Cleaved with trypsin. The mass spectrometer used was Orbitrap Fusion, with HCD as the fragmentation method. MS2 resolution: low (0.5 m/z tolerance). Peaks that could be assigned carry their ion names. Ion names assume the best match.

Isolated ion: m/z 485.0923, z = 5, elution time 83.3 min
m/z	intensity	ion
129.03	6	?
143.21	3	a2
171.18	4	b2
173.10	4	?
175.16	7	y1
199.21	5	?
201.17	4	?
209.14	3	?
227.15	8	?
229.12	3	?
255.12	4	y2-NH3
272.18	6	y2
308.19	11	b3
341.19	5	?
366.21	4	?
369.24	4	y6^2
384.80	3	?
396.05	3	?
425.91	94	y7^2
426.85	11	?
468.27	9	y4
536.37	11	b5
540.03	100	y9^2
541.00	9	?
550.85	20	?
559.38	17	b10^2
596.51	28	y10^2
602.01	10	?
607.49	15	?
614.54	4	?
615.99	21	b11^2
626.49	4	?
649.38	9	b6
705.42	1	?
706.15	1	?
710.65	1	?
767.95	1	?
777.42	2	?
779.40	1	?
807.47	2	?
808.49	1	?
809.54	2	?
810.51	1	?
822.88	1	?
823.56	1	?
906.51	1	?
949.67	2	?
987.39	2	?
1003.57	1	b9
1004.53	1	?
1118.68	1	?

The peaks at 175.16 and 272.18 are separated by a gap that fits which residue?
Gap 97.02: proline (P), residue mass 97.05.

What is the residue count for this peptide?
The peptide has 21 residues.

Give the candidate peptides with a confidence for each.
VAHLDIKPENLLIDLRIPVPR (prob. 0.99)

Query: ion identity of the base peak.
m/z 540.03 is assigned as y9^2, that is, the last 9 residues (IDLRIPVPR), charge 2+.